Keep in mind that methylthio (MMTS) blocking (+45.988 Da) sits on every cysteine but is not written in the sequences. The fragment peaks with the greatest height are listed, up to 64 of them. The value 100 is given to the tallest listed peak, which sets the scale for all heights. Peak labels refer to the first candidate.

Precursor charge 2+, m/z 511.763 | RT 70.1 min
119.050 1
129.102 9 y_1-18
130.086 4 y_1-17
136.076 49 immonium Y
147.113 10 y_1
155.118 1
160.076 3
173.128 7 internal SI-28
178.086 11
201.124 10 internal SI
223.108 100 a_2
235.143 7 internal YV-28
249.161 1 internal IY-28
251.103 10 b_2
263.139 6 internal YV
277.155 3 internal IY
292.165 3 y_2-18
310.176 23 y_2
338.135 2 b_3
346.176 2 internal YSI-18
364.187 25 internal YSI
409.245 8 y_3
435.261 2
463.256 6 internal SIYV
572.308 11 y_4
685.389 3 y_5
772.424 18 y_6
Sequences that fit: {"SYSIYVYK": "99%"}
Mods: none
Elemental formula: C50H71N9O14
Explained intensity: 94%
Cleavages seen: 6 of 7
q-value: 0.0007
Observed mass: 1021.511 Da
Order not fixed by the main ion series: S1-Y2

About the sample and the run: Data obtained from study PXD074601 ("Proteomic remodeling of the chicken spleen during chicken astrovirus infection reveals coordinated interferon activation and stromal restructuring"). The sample was sourced from Gallus gallus. The study asks how chicken astrovirus infection, linked to white chick syndrome, changes the spleen proteome. Twenty-one-day-old specific-pathogen-free White Leghorn chickens were orally infected with the virus or given PBS, and spleens taken 4 days later were compared by label-free quantitative proteomics and integrated with earlier RNA-seq data. Sample details: strain: specific-pathogen-free White Leghorn; material: spleen; time: 4 days post-infection. Proteolysis was carried out with trypsin. Tandem mass spectra were obtained on Q Exactive.